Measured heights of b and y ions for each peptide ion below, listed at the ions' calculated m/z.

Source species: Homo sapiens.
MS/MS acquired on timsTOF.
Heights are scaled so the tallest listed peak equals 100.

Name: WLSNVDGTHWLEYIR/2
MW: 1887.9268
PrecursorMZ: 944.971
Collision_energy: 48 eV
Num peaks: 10
300.171 78 b2
387.203 28 b3
451.266 100 y3
580.309 52 y4
693.393 87 y5
879.472 30 y6
1016.531 8 y7
1174.600 86 y9
1289.627 48 y10
1502.739 7 y12

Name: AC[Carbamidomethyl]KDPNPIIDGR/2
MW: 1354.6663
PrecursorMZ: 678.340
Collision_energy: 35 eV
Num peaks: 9
475.197 65 b4
573.336 49 y5
670.388 50 y6
784.431 79 y7
881.484 100 y8
996.511 61 y9
1124.541 21 b10
1124.606 63 y10
1181.562 43 b11

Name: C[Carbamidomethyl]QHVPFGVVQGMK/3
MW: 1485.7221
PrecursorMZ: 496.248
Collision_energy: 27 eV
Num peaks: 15
289.096 56 b2
335.175 79 y3
426.155 77 b3
463.221 35 b8 2+
463.233 85 y4
525.224 100 b4
562.302 50 y5
576.785 61 b10 2+
622.277 11 b5
661.370 79 y6
718.392 56 y7
769.345 56 b6
826.366 29 b7
865.460 81 y8
962.513 16 y9

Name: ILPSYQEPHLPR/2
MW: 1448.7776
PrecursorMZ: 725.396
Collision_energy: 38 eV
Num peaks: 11
385.256 43 y3
522.315 39 y4
574.324 39 b5
619.367 100 y5
748.410 33 y6
831.425 32 b7
876.469 20 y7
1039.532 16 y8
1126.564 28 y9
1178.620 4 b10
1223.617 38 y10

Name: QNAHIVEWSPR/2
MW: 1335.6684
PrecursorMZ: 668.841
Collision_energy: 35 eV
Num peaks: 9
359.204 54 y3
545.283 86 y4
674.326 100 y5
773.394 85 y6
886.478 72 y7
1023.537 22 y8
1065.511 35 b9
1094.574 65 y9
1208.617 35 y10

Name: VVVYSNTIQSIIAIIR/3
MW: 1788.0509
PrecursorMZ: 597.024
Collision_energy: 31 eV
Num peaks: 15
199.144 25 b2
288.203 23 y2
298.213 20 b3
401.287 44 y3
461.276 24 b4
472.324 78 y4
548.308 8 b5
585.408 66 y5
662.351 28 b6
698.492 27 y6
763.398 39 b7
785.524 69 y7
913.583 100 y8
1026.667 19 y9
1091.573 25 b10

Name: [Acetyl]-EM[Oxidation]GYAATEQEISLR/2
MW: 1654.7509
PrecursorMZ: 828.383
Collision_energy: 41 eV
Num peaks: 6
288.203 63 y2
375.235 51 y3
617.362 61 y5
745.420 100 y6
782.303 48 b7
874.463 84 y7

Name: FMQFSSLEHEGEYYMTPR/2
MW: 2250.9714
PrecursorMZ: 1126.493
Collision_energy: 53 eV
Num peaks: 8
373.219 100 y3
407.175 79 b3
667.323 71 y5
830.387 81 y6
959.429 58 y7
1107.493 52 b9
1145.493 62 y9
1236.535 71 b10

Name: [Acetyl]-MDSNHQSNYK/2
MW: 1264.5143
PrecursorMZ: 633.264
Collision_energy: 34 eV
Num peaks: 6
511.251 100 y4
776.369 73 y6
842.310 93 b7
890.411 73 y7
1092.470 43 y9
1119.416 91 b9

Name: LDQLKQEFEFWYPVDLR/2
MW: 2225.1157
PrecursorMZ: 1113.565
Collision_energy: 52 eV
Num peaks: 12
288.203 67 y2
357.177 94 b3
470.261 58 b4
502.298 100 y4
598.356 88 b5
599.351 54 y5
726.414 44 b6
762.414 67 y6
855.457 43 b7
948.494 21 y7
1371.673 42 y10
1628.774 60 y12

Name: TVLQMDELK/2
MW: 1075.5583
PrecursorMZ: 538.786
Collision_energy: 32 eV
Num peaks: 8
201.123 32 b2
314.207 33 b3
389.239 35 y3
504.266 34 y4
635.307 100 y5
763.365 41 y6
876.450 89 y7
975.518 34 y8

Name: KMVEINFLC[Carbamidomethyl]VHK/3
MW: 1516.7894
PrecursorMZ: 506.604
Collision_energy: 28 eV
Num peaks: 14
284.172 67 y2
383.240 27 y3
459.237 57 y7 2+
488.254 53 b4
488.270 56 b8 2+
543.271 100 y4
601.338 49 b5
656.355 60 y5
686.349 63 b11 2+
715.381 34 b6
803.423 31 y6
862.449 68 b7
917.466 40 y7
1030.550 20 y8

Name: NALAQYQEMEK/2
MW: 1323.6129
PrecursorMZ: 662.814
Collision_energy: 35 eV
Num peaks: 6
299.171 83 b3
407.196 83 y3
536.238 100 y4
664.297 41 y5
827.360 94 y6
1026.456 60 y8